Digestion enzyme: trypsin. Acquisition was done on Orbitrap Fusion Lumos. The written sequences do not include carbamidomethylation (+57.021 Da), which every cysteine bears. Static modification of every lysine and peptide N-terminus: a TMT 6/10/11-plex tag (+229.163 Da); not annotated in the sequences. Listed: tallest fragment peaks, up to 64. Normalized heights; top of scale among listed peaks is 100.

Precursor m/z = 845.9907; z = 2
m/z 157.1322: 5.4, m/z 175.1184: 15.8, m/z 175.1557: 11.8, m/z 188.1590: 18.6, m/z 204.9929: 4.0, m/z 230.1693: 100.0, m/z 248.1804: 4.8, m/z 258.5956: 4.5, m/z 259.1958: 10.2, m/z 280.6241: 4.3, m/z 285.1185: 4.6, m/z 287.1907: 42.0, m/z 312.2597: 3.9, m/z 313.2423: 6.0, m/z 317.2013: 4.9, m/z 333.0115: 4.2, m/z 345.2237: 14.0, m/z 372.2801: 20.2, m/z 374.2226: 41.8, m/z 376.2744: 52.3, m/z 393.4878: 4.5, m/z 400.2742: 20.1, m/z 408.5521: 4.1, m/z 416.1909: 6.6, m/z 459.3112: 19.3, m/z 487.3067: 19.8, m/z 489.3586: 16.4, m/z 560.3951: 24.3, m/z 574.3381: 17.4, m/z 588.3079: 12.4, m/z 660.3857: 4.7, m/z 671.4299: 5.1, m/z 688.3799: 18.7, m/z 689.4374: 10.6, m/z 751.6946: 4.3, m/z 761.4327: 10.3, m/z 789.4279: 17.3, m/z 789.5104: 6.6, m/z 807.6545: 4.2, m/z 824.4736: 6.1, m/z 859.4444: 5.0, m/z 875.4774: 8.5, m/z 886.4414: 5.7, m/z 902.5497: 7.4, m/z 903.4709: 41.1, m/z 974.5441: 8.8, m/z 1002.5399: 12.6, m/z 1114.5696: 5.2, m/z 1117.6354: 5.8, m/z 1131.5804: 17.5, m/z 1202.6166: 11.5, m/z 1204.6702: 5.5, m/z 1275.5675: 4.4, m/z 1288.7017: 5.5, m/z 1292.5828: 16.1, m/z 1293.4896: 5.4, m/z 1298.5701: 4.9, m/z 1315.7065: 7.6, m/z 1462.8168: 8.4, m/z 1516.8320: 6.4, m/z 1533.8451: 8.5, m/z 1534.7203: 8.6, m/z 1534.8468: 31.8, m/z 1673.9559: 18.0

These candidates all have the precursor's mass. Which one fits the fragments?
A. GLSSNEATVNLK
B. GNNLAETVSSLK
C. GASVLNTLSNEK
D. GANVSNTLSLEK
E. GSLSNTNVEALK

Answer: E, GSLSNTNVEALK. The b and y ions that match come to 11 for A, 5 for B, 4 for C, 3 for D and 18 for E.

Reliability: 0.99
Peak identities: whole tag at 230.1693, a1 at 259.1958, b1 at 287.1907, b2 at 374.2226, y1 at 376.2744, a3 at 459.3112, b3 at 487.3067, y2 at 489.3586, y3 at 560.3951, b4 at 574.3381, a5 at 660.3857, y4-H2O at 671.4299, b5 at 688.3799, y4 at 689.4374, a6 at 761.4327, b6 at 789.4279, a7 at 875.4774, b7-NH3 at 886.4414, y6 at 902.5497, b7 at 903.4709, a8 at 974.5441, b8 at 1002.5399, y8 at 1117.6354, b9 at 1131.5804, b10 at 1202.6166, y9 at 1204.6702, b11 at 1315.7065